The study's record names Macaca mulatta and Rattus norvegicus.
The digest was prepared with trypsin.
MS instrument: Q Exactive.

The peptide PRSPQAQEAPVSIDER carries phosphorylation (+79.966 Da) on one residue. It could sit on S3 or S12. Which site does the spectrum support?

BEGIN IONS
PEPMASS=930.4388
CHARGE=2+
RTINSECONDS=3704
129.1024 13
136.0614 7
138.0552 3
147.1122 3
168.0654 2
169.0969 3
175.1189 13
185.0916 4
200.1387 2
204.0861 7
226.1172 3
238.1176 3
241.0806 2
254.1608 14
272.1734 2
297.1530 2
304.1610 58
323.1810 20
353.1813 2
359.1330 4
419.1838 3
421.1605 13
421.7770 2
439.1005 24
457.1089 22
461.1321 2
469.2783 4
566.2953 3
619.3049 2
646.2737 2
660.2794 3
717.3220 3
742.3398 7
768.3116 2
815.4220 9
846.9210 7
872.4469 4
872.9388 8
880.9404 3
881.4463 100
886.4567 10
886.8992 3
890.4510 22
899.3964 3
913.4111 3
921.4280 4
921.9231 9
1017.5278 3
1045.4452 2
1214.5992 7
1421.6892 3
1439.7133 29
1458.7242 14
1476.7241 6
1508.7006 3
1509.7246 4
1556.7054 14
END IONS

The modification lies on S3, hence PRS(+79.97)PQAQEAPVSIDER. The ions b3+ at 421.1605, y8+ at 886.4567 and y13+ at 1439.7133 fit S3 and not S12.

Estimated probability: 0.99
Fragment annotation: 175.1189 y1+ +R, 304.1610 y2+ +E, 419.1838 y3+ +D, 619.3049 y5+ +SI, 815.4220 y7+ +PV, 886.4567 y8+ +A, 1214.5992 y11+ +AQE, 1439.7133 y13+ +PQ, 254.1608 b2+ +PR, 421.1605 b3+ +S(+79.97), 646.2737 b5+ +PQ, 1045.4452 b9+, 1556.7054 b14+, 1421.6892 y13-H2O+, 323.1810 b3-H3PO4+, 1458.7242 b14-H3PO4+, 881.4463 parent-H3PO4++, 921.4280 parent-H2O++, 921.9231 parent-NH3++, 169.0969 int(AP), 226.1172 int(PQ), 297.1530 int(PQA)